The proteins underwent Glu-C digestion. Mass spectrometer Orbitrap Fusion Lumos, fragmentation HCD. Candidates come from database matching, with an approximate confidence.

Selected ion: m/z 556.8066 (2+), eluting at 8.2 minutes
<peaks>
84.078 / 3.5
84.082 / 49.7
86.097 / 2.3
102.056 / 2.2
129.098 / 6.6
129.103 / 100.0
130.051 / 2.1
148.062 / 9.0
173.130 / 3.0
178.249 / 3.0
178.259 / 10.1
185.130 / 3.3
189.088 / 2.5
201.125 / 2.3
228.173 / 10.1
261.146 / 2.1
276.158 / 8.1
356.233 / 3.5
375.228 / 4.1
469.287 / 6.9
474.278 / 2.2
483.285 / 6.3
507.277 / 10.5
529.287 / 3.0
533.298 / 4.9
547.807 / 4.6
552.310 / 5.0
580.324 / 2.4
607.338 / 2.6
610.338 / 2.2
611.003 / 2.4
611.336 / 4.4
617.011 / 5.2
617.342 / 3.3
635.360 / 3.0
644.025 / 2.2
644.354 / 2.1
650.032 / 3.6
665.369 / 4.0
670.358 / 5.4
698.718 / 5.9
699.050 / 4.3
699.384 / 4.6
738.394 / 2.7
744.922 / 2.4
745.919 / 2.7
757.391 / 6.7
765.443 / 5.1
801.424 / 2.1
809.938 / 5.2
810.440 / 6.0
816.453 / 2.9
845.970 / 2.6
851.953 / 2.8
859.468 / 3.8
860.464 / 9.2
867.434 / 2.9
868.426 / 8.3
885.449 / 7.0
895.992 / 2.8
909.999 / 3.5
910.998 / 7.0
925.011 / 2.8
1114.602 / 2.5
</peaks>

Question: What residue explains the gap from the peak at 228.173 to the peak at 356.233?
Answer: The observed gap, 128.060, agrees with the residue mass of glutamine (Q), 128.059.

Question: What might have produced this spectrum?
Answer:
1. VKQSHGKSLE (99%)

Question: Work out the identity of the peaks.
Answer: 84.082 immonium K-NH3; 507.277 y9++; 228.173 b2+; 148.062 y1+; 868.426 y8-NH3+; 885.449 y8+; 757.391 y7+; 483.285 b9++; 670.358 y6+; 765.443 b7+; 533.298 y5+; 547.807 precursor-H2O++; 356.233 b3+; 867.434 y8-H2O+; 580.324 b5+; 86.097 immonium L/I; 474.278 b9-H2O++; 102.056 immonium E; 261.146 y2+; 130.051 y1-H2O+